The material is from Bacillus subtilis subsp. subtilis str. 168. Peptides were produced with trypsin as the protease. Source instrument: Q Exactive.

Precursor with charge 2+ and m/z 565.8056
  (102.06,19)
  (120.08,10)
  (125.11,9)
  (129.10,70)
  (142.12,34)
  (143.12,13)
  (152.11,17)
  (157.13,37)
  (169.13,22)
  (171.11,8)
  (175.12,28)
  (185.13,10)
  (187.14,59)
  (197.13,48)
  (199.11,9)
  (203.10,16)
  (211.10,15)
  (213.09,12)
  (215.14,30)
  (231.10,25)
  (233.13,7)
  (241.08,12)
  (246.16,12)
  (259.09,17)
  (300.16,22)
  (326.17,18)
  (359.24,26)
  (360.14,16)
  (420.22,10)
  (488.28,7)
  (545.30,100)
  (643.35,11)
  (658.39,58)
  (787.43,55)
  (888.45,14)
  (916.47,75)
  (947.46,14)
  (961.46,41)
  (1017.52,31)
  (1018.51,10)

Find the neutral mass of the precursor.
The expression (m/z − 1.00728) × 2 evaluates to 1129.597 Da.

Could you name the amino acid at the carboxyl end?
The residue is arginine (R).

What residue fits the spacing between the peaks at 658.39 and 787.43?
The spacing of 129.04 matches glutamate (E), whose residue mass is 129.04.

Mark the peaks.
175.12 (y(1)), 246.16 (y(2)), 359.24 (y(3)), 488.28 (y(4)), 545.30 (y(5)), 658.39 (y(6)), 787.43 (y(7)), 916.47 (y(8)), 1017.52 (y(9)), 215.14 (b(2)), 197.13 (b(2)-18), 326.17 (b(3)-18), 187.14 (a(2)), 143.12 (internal-LG-28), 157.13 (internal-LA-28), 171.11 (internal-LG), 185.13 (internal-LA), 203.10 (internal-TE-28), 213.09 (internal-TE-18), 231.10 (internal-TE), 241.08 (internal-EE-18), 259.09 (internal-EE), 300.16 (internal-ELG), 360.14 (internal-TEE), 102.06 (immonium E)

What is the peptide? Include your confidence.
LTEELGELAR (prob. 0.99)